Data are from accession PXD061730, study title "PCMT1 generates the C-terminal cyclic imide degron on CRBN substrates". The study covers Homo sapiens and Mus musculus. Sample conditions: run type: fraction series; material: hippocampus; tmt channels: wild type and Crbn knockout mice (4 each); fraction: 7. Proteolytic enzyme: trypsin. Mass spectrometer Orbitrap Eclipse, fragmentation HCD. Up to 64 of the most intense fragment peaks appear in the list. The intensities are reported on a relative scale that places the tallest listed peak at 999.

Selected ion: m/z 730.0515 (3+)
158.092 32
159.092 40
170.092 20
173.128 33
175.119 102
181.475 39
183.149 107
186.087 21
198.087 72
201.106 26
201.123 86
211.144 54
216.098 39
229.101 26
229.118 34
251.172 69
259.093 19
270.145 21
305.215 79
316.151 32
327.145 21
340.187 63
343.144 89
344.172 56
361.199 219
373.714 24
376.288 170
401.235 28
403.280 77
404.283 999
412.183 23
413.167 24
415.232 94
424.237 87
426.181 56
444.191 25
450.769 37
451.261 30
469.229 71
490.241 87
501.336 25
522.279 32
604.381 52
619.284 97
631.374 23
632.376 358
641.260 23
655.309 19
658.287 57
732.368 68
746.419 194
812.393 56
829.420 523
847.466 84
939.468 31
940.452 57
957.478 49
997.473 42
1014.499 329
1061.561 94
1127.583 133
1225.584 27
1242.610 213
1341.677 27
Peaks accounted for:
- 158.092: y1-NH3
- 159.092: W immonium
- 173.128: TV-CO internal
- 175.119: y1
- 183.149: PI-CO internal
- 186.087: GQ internal
- 198.087: NT-H2O internal
- 201.106: PM-CO internal
- 201.123: TV internal
- 211.144: PI internal
- 216.098: NT internal
- 229.101: PM internal
- 229.118: DL internal
- 259.093: EE internal
- 305.215: whole tag
- 316.151: TVD internal
- 340.187: PIE internal
- 343.144: PMN internal
- 344.172: y2-NH3
- 361.199: y2
- 376.288: a1
- 404.283: b1
- 444.191: PMNT internal
- 469.229: PIEE internal
- 490.241: y3
- 501.336: b2
- 604.381: a3
- 619.284: y4
- 632.376: b3
- 655.309: PIEEW internal
- 658.287: PMNTVD internal
- 732.368: y5
- 746.419: b4
- 812.393: y6-NH3
- 829.420: y6
- 847.466: b5
- 939.468: y7-H2O
- 940.452: y7-NH3
- 957.478: y7
- 997.473: y8-NH3
- 1014.499: y8
- 1061.561: b7
- 1127.583: y9
- 1225.584: y10-NH3
- 1242.610: y10
- 1341.677: y11
Plausible peptides:
  [TMTpro]-VPMNTVDLGQPIEEWR (confidence 99%)
Modified residues: a TMTpro tag on the N-terminus
Bond coverage: 15 of 15
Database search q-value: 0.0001
Residues whose order the peaks leave open: none